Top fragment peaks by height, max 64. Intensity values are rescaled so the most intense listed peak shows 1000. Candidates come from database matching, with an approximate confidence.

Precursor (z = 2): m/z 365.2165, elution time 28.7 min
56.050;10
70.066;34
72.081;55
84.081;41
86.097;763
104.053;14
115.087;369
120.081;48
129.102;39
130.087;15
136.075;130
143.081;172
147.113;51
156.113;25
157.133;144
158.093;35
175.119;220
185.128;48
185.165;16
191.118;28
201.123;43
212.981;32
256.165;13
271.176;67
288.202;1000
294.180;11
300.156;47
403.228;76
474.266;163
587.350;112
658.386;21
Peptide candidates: {"AALADIR": 0.99}
Modifications: none
Calculated monoisotopic mass: 728.4181 Da
Explained intensity: 85%
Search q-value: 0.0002
From protein: Phosphoenolpyruvate carboxylase (HYPDE_38928, N0BH48)
Protein positions: 244-250
Precursor neutral mass: 728.418 Da
Assigned peaks:
- y2, 288.202
- imm L/I, 86.097
- a2, 115.087
- y1, 175.119
- b2, 143.081
- y4, 474.266
- internal AL-CO, 157.133
- y5, 587.350
- y3, 403.228
- y2-NH3, 271.176
- internal AL, 185.128
- internal LAD, 300.156
- y1-NH3, 158.093
- y6, 658.386
- b3, 256.165
- y5^2, 294.180

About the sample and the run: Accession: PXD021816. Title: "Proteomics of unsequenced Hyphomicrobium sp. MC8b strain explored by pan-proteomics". Biological source: Hyphomicrobium sp. MC8b. Experimental condition: strain: MC8b; material: cells; medium: mineral minimal medium; time: exponential phase; genome: PRJEB40967. Digest: trypsin. MS/MS acquired on Q Exactive HF.